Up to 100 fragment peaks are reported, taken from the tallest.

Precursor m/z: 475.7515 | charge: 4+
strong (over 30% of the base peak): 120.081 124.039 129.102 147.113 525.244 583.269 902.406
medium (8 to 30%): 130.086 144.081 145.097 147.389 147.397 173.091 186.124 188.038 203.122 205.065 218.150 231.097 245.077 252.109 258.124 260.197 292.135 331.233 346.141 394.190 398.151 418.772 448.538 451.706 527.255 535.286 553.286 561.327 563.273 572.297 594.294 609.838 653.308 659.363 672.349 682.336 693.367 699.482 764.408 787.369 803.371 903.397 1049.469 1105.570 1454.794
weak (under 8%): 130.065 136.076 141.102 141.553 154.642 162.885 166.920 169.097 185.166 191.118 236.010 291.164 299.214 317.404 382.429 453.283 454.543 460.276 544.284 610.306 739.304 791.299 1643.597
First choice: GKMEHVIEEASKTEIAK 99%
Elemental formula: C81H138N22O28S | Matched intensity: 41% | Bond coverage: 11 of 16 | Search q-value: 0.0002 | Neutral mass: 1898.977 Da
Peak labels: 147.113 is y1, 218.150 is y2, 331.233 is y3, 460.276 is y4, 561.327 is y5, 1105.570 is y10, 553.286 is y10²⁺, 609.838 is y11²⁺, 659.363 is y12²⁺, 1454.794 is y13, 572.297 is y15³⁺, 186.124 is b2, 583.269 is b5, 292.135 is b5²⁺, 682.336 is b6, 527.255 is b9²⁺, 129.102 is y1-H2O, 130.086 is y1-NH3, 544.284 is y10-H2O²⁺, 169.097 is b2-NH3, 398.151 is MEH internal

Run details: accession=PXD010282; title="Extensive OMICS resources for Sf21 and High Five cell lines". The study's record names Spodoptera frugiperda and Trichoplusia ni. Sample details: strain: High Five; material: cells; extract: tryptic peptides, high pH reversed-phase prefractionated; method: MaxQuant Andromeda peak list, HCD FTMS. Proteins were subjected to digestion with trypsin. The peak lists were processed by MaxQuant, which moves fragments of known charge to their 1+ m/z.